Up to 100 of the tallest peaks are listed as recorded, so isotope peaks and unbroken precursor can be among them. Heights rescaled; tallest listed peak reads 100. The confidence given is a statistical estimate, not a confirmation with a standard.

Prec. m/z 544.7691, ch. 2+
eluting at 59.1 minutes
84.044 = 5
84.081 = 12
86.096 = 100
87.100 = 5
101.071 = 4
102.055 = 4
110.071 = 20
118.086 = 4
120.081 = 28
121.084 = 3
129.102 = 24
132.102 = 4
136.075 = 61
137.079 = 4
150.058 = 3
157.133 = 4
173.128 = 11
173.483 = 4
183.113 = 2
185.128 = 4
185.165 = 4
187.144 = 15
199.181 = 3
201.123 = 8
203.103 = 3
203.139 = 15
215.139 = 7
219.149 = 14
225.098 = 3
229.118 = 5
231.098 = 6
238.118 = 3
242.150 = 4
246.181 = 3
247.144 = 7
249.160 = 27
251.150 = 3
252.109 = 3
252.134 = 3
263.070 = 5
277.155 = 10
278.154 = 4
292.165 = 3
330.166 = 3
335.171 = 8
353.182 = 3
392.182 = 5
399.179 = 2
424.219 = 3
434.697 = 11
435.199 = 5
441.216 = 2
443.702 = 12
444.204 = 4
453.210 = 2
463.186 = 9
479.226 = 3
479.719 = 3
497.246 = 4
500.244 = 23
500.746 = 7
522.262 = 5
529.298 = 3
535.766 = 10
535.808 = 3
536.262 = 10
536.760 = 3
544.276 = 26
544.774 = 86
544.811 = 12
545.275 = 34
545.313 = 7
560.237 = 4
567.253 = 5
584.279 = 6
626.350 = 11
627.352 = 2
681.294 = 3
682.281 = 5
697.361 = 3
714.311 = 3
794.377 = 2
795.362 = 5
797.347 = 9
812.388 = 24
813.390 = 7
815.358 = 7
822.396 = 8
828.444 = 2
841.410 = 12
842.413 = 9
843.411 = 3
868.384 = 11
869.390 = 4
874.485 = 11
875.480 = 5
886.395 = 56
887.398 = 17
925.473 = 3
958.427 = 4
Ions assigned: y2 +LA at 203.139, y6 at 529.298, y7 +P at 626.350, b2 +SL at 201.123, b4 +M(ox)D at 463.186, b5 +P at 560.237, b7 +PG at 714.311, b8 +T at 815.358, b9 +A at 886.395, y2-18 at 185.128, b2-18 at 183.113, b8-18 at 797.347, b9-64 at 822.396, b9-18 at 868.384, a2 at 173.128, p-18^2+ at 535.766, internal PPG at 252.134, internal PPGT at 353.182, internal PPGTA at 424.219, immonium L/I at 86.096, immonium L/I isotope at 87.100, p-18^2+ isotope at 536.262, p-18^2+ 2nd isotope at 536.760, y7 isotope at 627.352, b9-18 isotope at 869.390, b9 isotope at 887.398
Call: SLM(ox)DPPGTALA
Confidence: 99%
Elemental formula: C46H77N11O17S | Monoisotopic mass: 1087.5220 Da | Precursor error: +1.5 ppm | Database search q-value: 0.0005 | Protein match: Mediator of RNA polymerase II transcription subunit 24 (MED24, O75448) | Residues the ladder does not order: S1-L2, M3-D4, P6-G7, L10-A11
Probably mixed in: YLDLSHNNL (2+), giving y1 at 132.102, b2 at 277.155, b3 at 392.182, y4 at 497.246, y5 at 584.279, y6 at 697.361, y7 at 812.388, y8 at 925.473

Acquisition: The sample was prepared from Homo sapiens. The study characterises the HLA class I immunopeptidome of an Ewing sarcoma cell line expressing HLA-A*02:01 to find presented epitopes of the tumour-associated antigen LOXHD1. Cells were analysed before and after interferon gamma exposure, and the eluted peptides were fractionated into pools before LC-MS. Experimental condition: run type: fraction series; strain: SK-N-MC expressing HLA-A*02:01; material: cells; health: Ewing sarcoma; treatment: interferon gamma; dose: 100 IU/mL; time: 24 h; extract: HLA class I peptides (bb7.2 immunoprecipitation); fraction: 9. The analysis was done without digesting the sample with a protease. Acquisition: HCD on Orbitrap Fusion.